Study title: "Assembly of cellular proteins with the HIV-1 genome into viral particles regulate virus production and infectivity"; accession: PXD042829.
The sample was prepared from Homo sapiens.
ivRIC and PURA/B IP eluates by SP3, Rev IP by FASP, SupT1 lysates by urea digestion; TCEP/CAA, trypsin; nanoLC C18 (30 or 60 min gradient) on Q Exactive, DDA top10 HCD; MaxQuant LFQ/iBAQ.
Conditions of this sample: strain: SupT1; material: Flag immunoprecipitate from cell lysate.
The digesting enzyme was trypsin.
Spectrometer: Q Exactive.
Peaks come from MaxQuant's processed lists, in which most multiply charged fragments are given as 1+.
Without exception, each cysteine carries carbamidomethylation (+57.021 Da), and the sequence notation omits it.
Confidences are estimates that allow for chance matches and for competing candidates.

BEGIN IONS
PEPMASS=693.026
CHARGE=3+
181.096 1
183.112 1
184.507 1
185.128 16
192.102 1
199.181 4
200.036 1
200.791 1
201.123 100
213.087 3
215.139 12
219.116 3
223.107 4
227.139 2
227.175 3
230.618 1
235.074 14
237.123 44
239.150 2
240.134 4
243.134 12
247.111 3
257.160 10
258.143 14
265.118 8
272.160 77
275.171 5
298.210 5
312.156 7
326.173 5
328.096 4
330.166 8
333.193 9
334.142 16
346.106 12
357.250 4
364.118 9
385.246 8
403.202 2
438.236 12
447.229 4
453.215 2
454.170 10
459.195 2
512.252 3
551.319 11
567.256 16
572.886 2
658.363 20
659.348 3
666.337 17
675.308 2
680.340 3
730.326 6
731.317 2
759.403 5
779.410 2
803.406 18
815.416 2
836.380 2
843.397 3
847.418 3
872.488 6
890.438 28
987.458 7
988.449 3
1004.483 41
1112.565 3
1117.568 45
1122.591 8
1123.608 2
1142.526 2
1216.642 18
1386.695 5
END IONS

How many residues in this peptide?
It has 18 residues.

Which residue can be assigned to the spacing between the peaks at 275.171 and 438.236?
The difference is 163.065, which corresponds to tyrosine (Y), residue mass 163.063.

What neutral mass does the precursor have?
Taking the proton mass 1.00728 off the m/z and then multiplying by 3 gives 2076.056 Da.

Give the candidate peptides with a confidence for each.
SLAILESM[Oxidation]VLNSHDLYQK - firm, 99%

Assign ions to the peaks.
[(275.171, "y2 +QK"), (438.236, "y3 +Y"), (551.319, "y4 +L"), (803.406, "y6 +HD"), (890.438, "y7 +S"), (1004.483, "y8 +N"), (1117.568, "y9 +L"), (1216.642, "y10 +V"), (201.123, "b2 +SL"), (272.160, "b3 +A"), (385.246, "b4 +I"), (257.160, "y2-18"), (258.143, "y2-17"), (987.458, "y8-17"), (1386.695, "y12-64"), (183.112, "b2-18"), (357.250, "a4"), (185.128, "LA internal"), (199.181, "IL-28 internal"), (215.139, "LE-28 internal"), (219.116, "M[Oxidation]V-28 internal"), (227.175, "IL internal"), (235.074, "SM[Oxidation] internal"), (243.134, "LE internal"), (247.111, "M[Oxidation]V internal"), (312.156, "LES-18 internal"), (330.166, "LES internal"), (334.142, "SM[Oxidation]V internal"), (346.106, "ESM[Oxidation]-18 internal"), (364.118, "ESM[Oxidation] internal"), (447.229, "SM[Oxidation]VL internal"), (454.170, "NSHD internal")]

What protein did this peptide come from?
Engulfment and cell motility protein 1 (ELMO1, Q92556), residues 201 to 218.

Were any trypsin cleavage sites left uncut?
No, none.

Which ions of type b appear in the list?
b2, b3 and b4.